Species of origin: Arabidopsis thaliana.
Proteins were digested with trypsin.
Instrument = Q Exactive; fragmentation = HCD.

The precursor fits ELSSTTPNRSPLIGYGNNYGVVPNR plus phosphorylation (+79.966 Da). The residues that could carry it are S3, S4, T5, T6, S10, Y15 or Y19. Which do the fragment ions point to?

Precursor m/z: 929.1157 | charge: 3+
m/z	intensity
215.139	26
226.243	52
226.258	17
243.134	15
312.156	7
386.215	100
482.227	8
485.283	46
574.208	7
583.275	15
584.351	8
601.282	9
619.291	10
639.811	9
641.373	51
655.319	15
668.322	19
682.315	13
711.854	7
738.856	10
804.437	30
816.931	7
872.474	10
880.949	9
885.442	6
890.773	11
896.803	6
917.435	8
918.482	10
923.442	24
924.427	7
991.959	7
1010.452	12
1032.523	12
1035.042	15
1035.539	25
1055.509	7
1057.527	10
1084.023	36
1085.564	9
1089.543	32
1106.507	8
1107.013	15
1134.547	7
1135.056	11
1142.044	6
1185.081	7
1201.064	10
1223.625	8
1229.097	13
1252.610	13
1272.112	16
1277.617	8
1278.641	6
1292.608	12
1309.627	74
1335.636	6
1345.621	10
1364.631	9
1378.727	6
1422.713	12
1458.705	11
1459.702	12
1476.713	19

Site = S10; peptide = ELSSTTPNRS(+79.97)PLIGYGNNYGVVPNR. Supporting ion data: b6 at 619.291 and y19++ at 1084.023. Fit: S10, not T6. The evidence from b6 at 619.291, y19++ at 1084.023 and y20++ at 1134.547 fits S10 and not T5. Modification at S10 explains y12++ at 655.319, y12 at 1309.627 and b13 at 1476.713; modification at Y15 does not.

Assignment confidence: 99%
Annotation: [(215.139, "a2"), (243.134, "b2"), (312.156, "b3-H2O"), (386.215, "y3"), (485.283, "y4"), (584.351, "y5"), (601.282, "b6-H2O"), (619.291, "b6"), (641.373, "y6"), (655.319, "y12++"), (682.315, "b12++"), (711.854, "y13++"), (738.856, "b13++"), (804.437, "y7"), (816.931, "y15++"), (885.442, "b17-H3PO4++"), (918.482, "y8"), (923.442, "prec-NH3+++"), (1032.523, "y9"), (1035.042, "y19-H3PO4++"), (1035.539, "y19-H3PO4++ M+1"), (1055.509, "b10-H3PO4"), (1084.023, "y19++"), (1085.564, "y20-H3PO4++"), (1089.543, "y10"), (1134.547, "y20++"), (1135.056, "y20++ M+1"), (1185.081, "y21++"), (1252.610, "y11"), (1272.112, "y23++"), (1292.608, "y12-NH3"), (1309.627, "y12"), (1345.621, "b12-H2O"), (1378.727, "b13-H3PO4"), (1422.713, "y13"), (1458.705, "b13-H2O"), (1459.702, "b13-H2O M+1"), (1476.713, "b13")]